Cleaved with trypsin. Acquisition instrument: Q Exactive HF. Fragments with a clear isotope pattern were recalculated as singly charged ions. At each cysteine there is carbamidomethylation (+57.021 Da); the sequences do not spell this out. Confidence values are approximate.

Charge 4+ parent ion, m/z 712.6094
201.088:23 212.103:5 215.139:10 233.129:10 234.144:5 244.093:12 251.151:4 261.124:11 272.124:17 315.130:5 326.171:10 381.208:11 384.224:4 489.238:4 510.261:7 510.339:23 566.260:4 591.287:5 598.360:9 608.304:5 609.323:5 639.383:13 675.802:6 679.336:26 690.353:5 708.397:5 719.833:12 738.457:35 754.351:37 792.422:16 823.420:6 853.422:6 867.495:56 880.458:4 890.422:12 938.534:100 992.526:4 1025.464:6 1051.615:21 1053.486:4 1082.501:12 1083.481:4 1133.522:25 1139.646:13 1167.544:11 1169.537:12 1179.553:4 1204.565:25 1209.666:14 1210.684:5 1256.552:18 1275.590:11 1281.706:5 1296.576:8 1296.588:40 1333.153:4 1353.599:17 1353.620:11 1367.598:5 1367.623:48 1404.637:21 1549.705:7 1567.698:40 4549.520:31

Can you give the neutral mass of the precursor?
By the relation M = (m/z − 1.00728) × 4, M is 2846.408 Da.

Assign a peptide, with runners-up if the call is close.
1. YPLDQHVAENEAAEAASLAEVEHLIK, probability 0.99

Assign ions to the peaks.
510.34 (y4) | 639.38 (y5) | 738.46 (y6) | 867.50 (y7) | 938.53 (y8) | 1051.62 (y9) | 261.12 (b2) | 489.24 (b4) | 754.35 (b6) | 853.42 (b7) | 1167.54 (b10) | 1296.59 (b11) | 1367.62 (b12) | 719.83 (b13++) | 1567.70 (b14) | 1169.54 (b22++) | 675.80 (b12-NH3++) | 1549.71 (b14-H2O) | 233.13 (a2) | 201.09 (int. AE) | 244.09 (int. DQ) | 251.15 (int. HL) | 272.12 (int. EAA) | 315.13 (int. AEN) | 326.17 (int. PLD) | 591.29 (int. PLDQH) | 690.35 (int. PLDQHV)

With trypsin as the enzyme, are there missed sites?
No.